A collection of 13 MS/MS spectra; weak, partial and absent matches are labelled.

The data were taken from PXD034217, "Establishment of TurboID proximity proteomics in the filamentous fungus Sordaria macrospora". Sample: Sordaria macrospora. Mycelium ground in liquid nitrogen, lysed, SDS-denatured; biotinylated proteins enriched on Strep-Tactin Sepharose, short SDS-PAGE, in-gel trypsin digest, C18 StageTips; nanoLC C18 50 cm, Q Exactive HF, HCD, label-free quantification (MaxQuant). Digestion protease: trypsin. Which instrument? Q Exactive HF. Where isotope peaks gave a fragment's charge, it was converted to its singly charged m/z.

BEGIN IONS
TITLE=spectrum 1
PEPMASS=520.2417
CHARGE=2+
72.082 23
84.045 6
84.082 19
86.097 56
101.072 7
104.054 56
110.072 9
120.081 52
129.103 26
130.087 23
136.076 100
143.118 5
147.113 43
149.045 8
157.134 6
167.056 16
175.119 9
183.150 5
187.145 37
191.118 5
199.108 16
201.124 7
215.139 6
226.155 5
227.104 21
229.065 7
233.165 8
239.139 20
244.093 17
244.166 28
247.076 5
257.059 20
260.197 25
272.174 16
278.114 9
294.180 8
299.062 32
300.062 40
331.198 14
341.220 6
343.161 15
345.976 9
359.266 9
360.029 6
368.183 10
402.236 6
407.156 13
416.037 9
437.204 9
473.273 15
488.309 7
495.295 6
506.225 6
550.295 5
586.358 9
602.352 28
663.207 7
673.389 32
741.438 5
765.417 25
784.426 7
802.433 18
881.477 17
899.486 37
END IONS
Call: (fo)-DMYNEVLK (confidence 80%); another sequence or form (confidence 20%)
Assignments:
147.113  y1
260.197  y2
359.266  y3
488.309  y4
602.352  y5
765.417  y6
129.103  y1-H2O
130.087  y1-NH3
257.059  b2-H2O
663.207  b5-H2O
247.076  a2
343.161  internal NEV
407.156  internal YNE
506.225  internal YNEV
72.082  immonium V
84.045  immonium E-H2O
84.082  immonium K-NH3
86.097  immonium L/I
104.054  immonium M
136.076  immonium Y

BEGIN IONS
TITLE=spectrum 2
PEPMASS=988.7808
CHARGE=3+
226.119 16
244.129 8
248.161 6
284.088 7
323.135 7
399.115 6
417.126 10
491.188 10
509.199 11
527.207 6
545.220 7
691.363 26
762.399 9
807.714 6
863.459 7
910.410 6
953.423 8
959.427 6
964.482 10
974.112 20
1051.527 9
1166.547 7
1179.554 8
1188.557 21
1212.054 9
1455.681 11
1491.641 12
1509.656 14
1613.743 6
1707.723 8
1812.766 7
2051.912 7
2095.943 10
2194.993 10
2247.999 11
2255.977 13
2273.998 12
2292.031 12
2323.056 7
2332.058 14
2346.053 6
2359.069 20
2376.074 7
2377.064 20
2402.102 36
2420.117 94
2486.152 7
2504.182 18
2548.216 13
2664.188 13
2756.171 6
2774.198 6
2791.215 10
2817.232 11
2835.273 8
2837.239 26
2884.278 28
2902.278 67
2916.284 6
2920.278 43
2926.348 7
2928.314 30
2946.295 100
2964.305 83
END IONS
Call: EGDDKPQVFENIVSESTSTTAPTSSATK with a calcium ion in place of two protons (+37.947 Da) (unlocalised) (confidence 90%)
From protein: Uncharacterized protein (SMACR_01282, A0A8S8ZXI4)
Assignments:
248.161  y2
691.363  y7
762.399  y8
1051.527  y11
1455.681  y15
2095.943  y20
2194.993  y21
2323.056  y22
2420.117  y23
2548.216  y24
2835.273  y27
417.126  b4
545.220  b5
1509.656  b13
1812.766  b16
2402.102  y23-H2O
284.088  b3-H2O
399.115  b4-H2O
527.207  b5-H2O
1491.641  b13-H2O
1707.723  b15-H2O
2255.977  b21-H2O

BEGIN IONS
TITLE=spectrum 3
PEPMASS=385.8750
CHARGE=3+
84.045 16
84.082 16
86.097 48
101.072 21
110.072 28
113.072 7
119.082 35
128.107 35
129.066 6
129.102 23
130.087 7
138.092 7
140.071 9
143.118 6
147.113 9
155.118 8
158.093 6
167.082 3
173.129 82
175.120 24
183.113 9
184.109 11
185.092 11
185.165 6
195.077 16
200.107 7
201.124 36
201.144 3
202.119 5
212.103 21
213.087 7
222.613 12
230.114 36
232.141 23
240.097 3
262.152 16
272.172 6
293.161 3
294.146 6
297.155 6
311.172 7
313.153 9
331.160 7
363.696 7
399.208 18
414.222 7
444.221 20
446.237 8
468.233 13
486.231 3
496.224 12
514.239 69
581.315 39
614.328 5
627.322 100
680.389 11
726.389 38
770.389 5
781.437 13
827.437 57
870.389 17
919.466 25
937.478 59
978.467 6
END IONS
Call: VTQTVLS(fo)HSR (confidence 90%)
From protein: Biotin carboxylase (SMACR_09567, A0A8S8ZG96)
Assignments:
175.120  y1
262.152  y2
399.208  y3
200.107  y3^2
514.239  y4
627.322  y5
726.389  y6
363.696  y6^2
827.437  y7
414.222  y7^2
201.124  b2
158.093  y1-NH3
496.224  y4-H2O
937.478  y8-H2O
183.113  b2-H2O
311.172  b3-H2O
173.129  a2
202.119  internal TQ-CO
212.103  internal TQ-H2O
230.114  internal TQ
313.153  internal TQT-H2O
331.160  internal TQT
84.045  immonium Q-NH3
86.097  immonium L/I
101.072  immonium Q
110.072  immonium H

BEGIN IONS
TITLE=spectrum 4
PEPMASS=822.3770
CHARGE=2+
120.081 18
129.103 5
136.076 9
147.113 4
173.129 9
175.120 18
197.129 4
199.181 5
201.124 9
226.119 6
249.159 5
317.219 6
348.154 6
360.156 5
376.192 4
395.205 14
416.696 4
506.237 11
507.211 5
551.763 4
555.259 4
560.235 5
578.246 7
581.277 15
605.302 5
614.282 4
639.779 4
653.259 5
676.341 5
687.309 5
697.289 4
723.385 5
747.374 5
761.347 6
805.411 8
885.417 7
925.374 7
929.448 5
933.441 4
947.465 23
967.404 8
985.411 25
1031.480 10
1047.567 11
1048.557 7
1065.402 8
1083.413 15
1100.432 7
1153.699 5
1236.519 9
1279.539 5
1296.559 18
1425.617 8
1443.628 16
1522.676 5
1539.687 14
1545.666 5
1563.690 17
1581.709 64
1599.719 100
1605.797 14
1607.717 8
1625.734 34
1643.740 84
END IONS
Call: TVFPVDFIYEGYR with a potassium ion in place of a proton (+37.956 Da) (unlocalised) (confidence 90%)
From protein: Biotin carboxylase (SMACR_09567, A0A8S8ZG96)
Assignments:
175.120  y1
395.205  y3
687.309  y5
947.465  y7
1100.432  y8
1296.559  y10
1443.628  y11
201.124  b2
697.289  b6
506.237  y4-H2O
507.211  y4-NH3
929.448  y7-H2O
1083.413  y8-NH3
1279.539  y10-NH3
639.779  y10-H2O^2
1425.617  y11-H2O
173.129  a2
1643.740  p
120.081  immonium F
136.076  immonium Y

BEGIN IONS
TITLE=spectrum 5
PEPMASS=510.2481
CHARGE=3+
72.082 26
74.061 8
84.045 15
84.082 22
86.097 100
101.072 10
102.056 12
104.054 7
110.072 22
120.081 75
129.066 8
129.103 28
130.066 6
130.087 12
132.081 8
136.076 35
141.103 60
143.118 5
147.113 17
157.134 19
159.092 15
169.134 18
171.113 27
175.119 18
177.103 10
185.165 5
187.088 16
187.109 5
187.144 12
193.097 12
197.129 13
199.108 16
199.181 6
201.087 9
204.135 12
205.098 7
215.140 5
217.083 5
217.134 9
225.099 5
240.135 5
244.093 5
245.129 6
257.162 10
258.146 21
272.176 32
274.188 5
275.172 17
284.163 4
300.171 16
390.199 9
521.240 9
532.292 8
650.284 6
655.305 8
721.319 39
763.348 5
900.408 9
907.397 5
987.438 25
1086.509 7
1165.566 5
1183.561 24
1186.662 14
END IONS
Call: FPTPVSHS(fo)DDLTGK (confidence 55%); FPTPVSHSDDLT(fo)GK (confidence 35%); another sequence or form (confidence 10%)
From protein: Ribosomal protein (SMACR_06705, A0A8S8ZX73)
Assignments (top candidate):
147.113  y1
74.061  y1^2
204.135  y2
763.348  y7
900.408  y8
987.438  y9
1086.509  y10
1183.561  y11
245.129  b2
129.103  y1-H2O
130.087  y1-NH3
187.109  y2-NH3
258.146  y5-H2O^2
217.134  a2
284.163  internal PVS
72.082  immonium V
84.082  immonium K-NH3
86.097  immonium L/I
110.072  immonium H
120.081  immonium F

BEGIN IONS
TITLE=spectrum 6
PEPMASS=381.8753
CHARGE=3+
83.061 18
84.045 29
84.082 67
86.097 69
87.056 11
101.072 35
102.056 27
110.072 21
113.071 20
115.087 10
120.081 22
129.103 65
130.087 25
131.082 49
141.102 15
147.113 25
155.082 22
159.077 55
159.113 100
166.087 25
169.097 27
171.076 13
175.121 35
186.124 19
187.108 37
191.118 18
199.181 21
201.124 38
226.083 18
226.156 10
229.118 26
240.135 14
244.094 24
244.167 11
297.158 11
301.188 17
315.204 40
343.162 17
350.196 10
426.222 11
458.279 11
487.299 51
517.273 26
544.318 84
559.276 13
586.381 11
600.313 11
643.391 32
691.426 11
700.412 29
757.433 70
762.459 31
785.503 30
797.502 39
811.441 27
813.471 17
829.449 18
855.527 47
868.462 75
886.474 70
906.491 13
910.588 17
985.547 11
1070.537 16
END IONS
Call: none found

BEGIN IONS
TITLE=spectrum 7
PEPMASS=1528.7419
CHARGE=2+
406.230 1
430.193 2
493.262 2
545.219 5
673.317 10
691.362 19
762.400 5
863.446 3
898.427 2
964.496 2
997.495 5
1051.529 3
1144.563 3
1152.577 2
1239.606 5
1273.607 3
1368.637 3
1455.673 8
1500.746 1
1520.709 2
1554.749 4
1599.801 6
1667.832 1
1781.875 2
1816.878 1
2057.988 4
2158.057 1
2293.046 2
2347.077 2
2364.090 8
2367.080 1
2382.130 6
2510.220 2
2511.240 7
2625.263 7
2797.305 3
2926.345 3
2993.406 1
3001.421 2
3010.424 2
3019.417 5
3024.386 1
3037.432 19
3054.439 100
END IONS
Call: KEGDDKPQVFENIVSESTSTTAPTSSATK at M+2 (confidence 99%)
From protein: Uncharacterized protein (SMACR_01282, A0A8S8ZXI4)
Assignments:
406.230  y4
493.262  y5
691.362  y7
762.400  y8
863.446  y9
964.496  y10
1051.529  y11
1152.577  y12
1239.606  y13
1368.637  y14
1455.673  y15
1554.749  y16
1667.832  y17
1781.875  y18
2057.988  y20
430.193  b4
545.219  b5
673.317  b6
898.427  b8
997.495  b9
1144.563  b10
1273.607  b11
1599.801  b14
2347.077  b22-NH3

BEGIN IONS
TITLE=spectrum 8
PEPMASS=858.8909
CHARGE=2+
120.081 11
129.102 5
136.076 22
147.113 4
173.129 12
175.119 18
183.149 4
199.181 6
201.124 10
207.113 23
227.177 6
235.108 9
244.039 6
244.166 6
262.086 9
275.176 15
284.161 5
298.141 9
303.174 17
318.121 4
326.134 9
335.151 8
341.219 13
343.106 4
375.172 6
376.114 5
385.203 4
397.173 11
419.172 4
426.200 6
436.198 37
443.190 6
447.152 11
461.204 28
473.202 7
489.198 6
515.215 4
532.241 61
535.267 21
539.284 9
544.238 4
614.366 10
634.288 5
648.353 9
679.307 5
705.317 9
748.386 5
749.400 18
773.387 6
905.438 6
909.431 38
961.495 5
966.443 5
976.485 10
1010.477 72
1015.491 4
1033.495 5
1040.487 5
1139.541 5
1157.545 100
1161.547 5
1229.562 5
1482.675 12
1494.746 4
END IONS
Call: AYN(-nh3)DIFTC(cam)TLVTC(cam)R (confidence 75%); another sequence or form (confidence 25%)
Assignments:
175.119  y1
335.151  y2
436.198  y3
535.267  y4
648.353  y5
749.400  y6
909.431  y7
1010.477  y8
1157.545  y9
1482.675  y12
235.108  b2
447.152  b4
318.121  y2-NH3
419.172  y3-NH3
1139.541  y9-H2O
207.113  a2
173.129  internal VT-CO
201.124  internal VT
262.086  internal TC(cam)
326.134  internal N(-nh3)DI
375.172  internal C(cam)TL
376.114  internal YN(-nh3)D
473.202  internal N(-nh3)DIF
489.198  internal YN(-nh3)DI
120.081  immonium F
136.076  immonium Y

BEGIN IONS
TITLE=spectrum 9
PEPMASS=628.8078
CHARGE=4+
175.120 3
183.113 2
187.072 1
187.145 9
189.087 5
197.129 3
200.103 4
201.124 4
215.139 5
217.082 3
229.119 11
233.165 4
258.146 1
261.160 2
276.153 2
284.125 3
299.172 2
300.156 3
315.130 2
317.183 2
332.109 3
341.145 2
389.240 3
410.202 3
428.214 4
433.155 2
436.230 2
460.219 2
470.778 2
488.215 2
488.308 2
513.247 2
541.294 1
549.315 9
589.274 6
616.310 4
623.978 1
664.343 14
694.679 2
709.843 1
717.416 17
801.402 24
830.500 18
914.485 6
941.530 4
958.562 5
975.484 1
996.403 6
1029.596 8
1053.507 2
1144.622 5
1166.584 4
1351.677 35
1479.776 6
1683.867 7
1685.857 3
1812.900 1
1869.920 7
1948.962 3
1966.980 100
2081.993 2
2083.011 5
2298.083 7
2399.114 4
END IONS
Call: ITSEDPGEGFKPSN(-nh3)GVLHDLNFR (confidence 70%); another sequence or form (confidence 30%)
Assignments:
175.120  y1
436.230  y3
549.315  y4
664.343  y5
801.402  y6
914.485  y7
1351.677  y12
1479.776  y13
1683.867  y15
1812.900  y16
1869.920  y17
623.978  y17^3
1966.980  y18
2081.993  y19
694.679  y19^3
2298.083  y21
2399.114  y22
215.139  b2
1948.962  y18-H2O
975.484  y18-NH3^2
197.129  b2-H2O
187.145  a2
187.072  internal GE
189.087  internal TS
201.124  internal DL-CO
217.082  internal SE
229.119  internal DL
284.125  internal PGE
332.109  internal SED
341.145  internal PGEG
410.202  internal KPSN(-nh3)
433.155  internal TSED
488.215  internal PGEGF
616.310  internal PGEGFK

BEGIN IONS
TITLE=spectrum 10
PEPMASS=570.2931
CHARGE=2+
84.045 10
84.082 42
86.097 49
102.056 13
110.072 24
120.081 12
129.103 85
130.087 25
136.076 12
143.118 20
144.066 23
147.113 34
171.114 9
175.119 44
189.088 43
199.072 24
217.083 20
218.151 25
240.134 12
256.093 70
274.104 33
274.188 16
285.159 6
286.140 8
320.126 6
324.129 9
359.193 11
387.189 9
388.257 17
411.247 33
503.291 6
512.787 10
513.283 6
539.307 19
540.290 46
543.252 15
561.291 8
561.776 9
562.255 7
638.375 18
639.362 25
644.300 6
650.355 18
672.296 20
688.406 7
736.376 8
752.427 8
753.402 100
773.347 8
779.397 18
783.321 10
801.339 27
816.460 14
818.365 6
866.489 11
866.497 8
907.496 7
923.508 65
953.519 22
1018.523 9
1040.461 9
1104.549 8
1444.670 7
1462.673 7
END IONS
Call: DTGLNVQ(deam)HVR (confidence 60%); DTGLN(deam)VQHVR (confidence 35%)
From protein: Pyruvate carboxylase (SMACR_05967, A0A8S8ZUM7)
Assignments (top candidate):
175.119  y1
274.188  y2
411.247  y3
540.290  y4
639.362  y5
753.402  y6
866.489  y7
923.508  y8
217.083  b2
274.104  b3
387.189  b4
736.376  y6-NH3
199.072  b2-H2O
256.093  b3-H2O
189.088  a2
359.193  a4
561.291  p-H2O^2
561.776  p-NH3^2
143.118  internal GL-CO
171.114  internal GL
285.159  internal GLN
86.097  immonium L/I
110.072  immonium H

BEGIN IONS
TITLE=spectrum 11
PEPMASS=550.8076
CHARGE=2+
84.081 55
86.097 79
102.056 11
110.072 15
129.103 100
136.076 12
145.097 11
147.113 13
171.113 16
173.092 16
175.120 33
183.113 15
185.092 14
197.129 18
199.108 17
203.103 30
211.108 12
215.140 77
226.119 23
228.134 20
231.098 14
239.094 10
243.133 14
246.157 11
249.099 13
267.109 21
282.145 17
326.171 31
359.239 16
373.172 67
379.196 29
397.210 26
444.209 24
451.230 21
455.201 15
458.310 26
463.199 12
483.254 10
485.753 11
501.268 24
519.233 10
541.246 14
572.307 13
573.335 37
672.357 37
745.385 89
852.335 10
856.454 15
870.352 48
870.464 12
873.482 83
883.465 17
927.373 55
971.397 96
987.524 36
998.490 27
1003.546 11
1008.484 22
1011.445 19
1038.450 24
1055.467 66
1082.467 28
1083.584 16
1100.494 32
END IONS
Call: LNKD(cam)DVLAR (confidence 75%); another sequence or form (confidence 25%)
Assignments:
175.120  y1
246.157  y2
359.239  y3
458.310  y4
573.335  y5
745.385  y6
873.482  y7
987.524  y8
228.134  b2
856.454  y7-NH3
485.753  y8-NH3^2
211.108  b2-NH3
84.081  immonium K-NH3
86.097  immonium L/I

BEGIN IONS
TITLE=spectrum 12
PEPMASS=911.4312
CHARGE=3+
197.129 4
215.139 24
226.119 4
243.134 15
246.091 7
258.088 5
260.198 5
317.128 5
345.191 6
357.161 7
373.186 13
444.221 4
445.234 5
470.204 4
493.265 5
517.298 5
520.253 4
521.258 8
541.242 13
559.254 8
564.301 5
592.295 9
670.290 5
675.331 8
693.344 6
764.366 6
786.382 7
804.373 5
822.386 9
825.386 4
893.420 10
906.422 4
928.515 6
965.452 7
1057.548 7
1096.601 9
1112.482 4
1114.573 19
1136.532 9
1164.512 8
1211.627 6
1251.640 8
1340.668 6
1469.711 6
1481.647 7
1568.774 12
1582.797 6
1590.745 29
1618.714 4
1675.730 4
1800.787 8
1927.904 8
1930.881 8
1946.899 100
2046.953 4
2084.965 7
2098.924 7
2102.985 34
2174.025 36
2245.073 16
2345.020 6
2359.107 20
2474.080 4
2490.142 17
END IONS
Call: no reliable match

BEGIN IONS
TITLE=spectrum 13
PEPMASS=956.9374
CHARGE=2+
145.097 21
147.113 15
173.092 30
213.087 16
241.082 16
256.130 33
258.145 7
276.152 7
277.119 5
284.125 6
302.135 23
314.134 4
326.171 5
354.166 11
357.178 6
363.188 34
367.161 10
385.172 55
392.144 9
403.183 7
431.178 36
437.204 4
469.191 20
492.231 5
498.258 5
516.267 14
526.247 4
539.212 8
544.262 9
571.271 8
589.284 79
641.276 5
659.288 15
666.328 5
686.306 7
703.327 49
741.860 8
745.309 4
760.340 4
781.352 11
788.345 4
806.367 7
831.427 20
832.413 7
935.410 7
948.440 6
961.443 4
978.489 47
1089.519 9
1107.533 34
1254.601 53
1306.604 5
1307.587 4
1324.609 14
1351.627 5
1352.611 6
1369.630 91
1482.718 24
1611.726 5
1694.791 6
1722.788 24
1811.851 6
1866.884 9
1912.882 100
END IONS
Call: TAT(fo)EIDFEFKNPESEK (confidence 85%); another sequence or form (confidence 15%)
From protein: Biotin carboxylase (SMACR_09567, A0A8S8ZG96)
Assignments:
147.113  y1
363.188  y3
492.231  y4
589.284  y5
703.327  y6
831.427  y7
978.489  y8
1107.533  y9
1254.601  y10
1369.630  y11
1482.718  y12
741.860  y12^2
1811.851  y15
173.092  b2
302.135  b3
431.178  b4
544.262  b5
659.288  b6
935.410  b8
1324.609  b11
258.145  y2-H2O
571.271  y5-H2O
686.306  y6-NH3
1089.519  y9-H2O
1351.627  y11-H2O
1352.611  y11-NH3
1722.788  y14-H2O
284.125  b3-H2O
526.247  b5-H2O
641.276  b6-H2O
788.345  b7-H2O
1306.604  b11-H2O
1307.587  b11-NH3
145.097  a2
403.183  a4
516.267  a5
948.440  p-NH3^2
1912.882  p
277.119  internal FE
314.134  internal PES
392.144  internal DFE
539.212  internal DFEF